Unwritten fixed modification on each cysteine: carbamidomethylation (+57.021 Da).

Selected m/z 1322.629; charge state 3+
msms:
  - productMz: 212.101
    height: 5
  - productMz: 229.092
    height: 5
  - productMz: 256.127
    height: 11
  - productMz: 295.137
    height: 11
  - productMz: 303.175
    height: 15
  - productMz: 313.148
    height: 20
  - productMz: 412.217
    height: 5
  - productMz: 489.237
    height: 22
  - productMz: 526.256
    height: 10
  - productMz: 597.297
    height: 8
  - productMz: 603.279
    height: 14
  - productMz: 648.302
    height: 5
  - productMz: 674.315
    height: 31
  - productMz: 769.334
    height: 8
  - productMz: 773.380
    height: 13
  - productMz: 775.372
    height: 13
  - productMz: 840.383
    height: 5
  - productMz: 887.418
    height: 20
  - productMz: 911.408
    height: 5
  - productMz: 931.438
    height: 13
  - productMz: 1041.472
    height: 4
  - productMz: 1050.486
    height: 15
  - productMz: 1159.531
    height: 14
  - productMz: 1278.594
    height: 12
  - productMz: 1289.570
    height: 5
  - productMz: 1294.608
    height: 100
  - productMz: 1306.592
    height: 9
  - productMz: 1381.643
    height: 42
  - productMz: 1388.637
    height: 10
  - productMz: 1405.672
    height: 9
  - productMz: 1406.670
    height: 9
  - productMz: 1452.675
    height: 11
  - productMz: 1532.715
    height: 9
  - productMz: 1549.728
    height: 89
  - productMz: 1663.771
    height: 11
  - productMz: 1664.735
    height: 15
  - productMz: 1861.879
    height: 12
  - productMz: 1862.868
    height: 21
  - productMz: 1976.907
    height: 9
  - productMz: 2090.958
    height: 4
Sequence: no reliable match

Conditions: Digest: trypsin. The instrument in this experiment was Q Exactive.